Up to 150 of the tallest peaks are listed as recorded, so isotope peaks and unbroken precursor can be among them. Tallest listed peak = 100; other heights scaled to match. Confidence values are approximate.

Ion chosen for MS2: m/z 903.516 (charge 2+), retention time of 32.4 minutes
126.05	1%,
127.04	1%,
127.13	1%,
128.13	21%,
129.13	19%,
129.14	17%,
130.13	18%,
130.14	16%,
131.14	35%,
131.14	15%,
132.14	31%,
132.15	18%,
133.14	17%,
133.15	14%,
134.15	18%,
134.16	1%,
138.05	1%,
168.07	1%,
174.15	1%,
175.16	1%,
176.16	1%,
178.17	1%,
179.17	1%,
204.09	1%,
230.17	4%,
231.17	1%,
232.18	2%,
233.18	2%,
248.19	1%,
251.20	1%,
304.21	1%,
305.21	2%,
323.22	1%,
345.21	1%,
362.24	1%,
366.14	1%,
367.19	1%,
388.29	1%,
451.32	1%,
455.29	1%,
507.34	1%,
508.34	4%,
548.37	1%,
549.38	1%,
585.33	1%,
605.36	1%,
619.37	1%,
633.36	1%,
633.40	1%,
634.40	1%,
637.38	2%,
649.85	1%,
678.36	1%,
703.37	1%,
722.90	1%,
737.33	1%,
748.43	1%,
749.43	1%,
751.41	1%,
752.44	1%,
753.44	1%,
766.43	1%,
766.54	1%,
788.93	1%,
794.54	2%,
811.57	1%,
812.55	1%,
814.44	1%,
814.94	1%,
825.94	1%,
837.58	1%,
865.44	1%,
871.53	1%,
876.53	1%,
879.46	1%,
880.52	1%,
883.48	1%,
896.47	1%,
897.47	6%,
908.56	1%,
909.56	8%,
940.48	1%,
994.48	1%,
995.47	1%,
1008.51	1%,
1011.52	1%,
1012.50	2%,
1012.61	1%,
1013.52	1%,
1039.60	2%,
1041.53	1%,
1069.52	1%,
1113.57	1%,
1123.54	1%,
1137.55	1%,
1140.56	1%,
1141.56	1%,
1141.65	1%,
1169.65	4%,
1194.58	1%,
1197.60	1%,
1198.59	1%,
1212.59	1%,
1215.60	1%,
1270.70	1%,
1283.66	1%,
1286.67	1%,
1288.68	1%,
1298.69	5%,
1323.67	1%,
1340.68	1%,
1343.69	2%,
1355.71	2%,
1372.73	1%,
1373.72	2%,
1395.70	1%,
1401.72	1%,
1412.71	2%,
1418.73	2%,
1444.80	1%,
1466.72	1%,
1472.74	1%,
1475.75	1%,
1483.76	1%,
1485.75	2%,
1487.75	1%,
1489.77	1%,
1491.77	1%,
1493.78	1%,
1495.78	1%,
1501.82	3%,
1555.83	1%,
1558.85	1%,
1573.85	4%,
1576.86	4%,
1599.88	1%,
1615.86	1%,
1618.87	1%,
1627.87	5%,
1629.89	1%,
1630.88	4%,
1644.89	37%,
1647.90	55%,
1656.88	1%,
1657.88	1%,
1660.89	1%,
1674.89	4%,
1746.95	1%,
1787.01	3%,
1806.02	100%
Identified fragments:
451.32,y1 +K(+304.21)
508.34,y2 +G
637.38,y3 +E
766.43,y4 +E
897.47,y5 +M
1012.50,y6 +D
1444.80,y7 +K(+304.21)
722.90,y7^2+
362.24,b1 +(+304.21)-G
794.54,b2 +K(+304.21)
909.56,b3 +D
1169.65,b5 +ME
585.33,b5^2+
1298.69,b6 +E
649.85,b6^2+
1355.71,b7 +G
678.36,b7^2+
619.37,y3-H2O
879.46,y5-H2O
994.48,y6-H2O
995.47,y6-NH3
766.54,a2
1141.65,a5
1270.70,a6
1806.02,p
305.21,tag ion
127.13,tag reporter
128.13,tag reporter
129.13,tag reporter
129.14,tag reporter
130.13,tag reporter
130.14,tag reporter
131.14,tag reporter
131.14,tag reporter
132.14,tag reporter
132.15,tag reporter
133.14,tag reporter
133.15,tag reporter
134.15,tag reporter
134.16,tag reporter
Ranking:
* (+304.21)-GK(+304.21)DMEEGK(+304.21)	90%
Molecular formula: C59[13C]21H135N13[15N]6O24S
Share of listed intensity explained: 69%
Bond coverage: 7 of 7
Protein: Neural cell adhesion molecule 1 (Ncam1, P13596)
Position in protein: 769-776
Neutral mass: 1805.017 Da
Residues the ladder does not order: none

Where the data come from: organism=Rattus norvegicus. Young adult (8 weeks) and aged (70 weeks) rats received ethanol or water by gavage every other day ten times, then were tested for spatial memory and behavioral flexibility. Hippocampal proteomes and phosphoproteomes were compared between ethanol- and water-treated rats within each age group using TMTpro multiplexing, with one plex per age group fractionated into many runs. Experimental condition: material: hippocampus; time: aged (70 weeks old at start); tmt mix: ethanol gavage and water gavage rats; fraction: 1. Proteolysis was carried out with trypsin. Mass spectrometer used: Q Exactive HF.